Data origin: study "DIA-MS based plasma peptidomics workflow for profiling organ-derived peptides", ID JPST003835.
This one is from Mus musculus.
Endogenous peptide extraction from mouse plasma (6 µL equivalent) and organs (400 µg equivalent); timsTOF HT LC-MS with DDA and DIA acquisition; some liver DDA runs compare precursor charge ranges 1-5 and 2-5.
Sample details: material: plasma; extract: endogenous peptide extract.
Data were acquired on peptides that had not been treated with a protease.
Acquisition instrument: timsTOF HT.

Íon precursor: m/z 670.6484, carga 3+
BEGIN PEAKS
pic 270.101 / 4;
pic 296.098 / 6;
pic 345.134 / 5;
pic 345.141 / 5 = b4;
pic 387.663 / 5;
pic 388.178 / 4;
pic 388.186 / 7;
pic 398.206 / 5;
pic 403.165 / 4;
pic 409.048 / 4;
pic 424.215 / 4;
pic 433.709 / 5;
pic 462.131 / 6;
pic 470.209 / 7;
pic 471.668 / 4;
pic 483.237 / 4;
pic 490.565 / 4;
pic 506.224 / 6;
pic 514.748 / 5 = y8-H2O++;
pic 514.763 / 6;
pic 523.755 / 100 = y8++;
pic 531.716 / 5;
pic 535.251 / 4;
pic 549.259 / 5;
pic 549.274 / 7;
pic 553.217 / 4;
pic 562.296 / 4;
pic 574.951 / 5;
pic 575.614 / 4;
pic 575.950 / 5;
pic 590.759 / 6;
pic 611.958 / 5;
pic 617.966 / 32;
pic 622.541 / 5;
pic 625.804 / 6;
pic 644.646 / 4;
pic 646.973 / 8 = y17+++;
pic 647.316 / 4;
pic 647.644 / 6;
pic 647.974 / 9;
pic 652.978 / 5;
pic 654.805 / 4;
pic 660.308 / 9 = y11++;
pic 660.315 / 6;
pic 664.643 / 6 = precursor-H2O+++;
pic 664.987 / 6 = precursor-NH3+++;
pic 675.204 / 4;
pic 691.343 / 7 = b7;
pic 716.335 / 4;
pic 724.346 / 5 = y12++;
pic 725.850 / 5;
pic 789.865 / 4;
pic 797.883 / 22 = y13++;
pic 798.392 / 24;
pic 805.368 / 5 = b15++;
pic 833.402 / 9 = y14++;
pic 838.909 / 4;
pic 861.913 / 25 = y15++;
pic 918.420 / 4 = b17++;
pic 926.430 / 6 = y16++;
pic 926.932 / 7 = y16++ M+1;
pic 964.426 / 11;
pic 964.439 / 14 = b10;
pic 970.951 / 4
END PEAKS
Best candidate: ASEGAFKASDQREMTPER (very high)
Formula: C82H132N26O31S | Monoisotopic mass: 2008.9273 Da | Mass error: -1.9 ppm | Explained intensity: 46% | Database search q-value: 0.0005 | Order not shown by the fragments: A8-D10, Q11-T15, P16-E17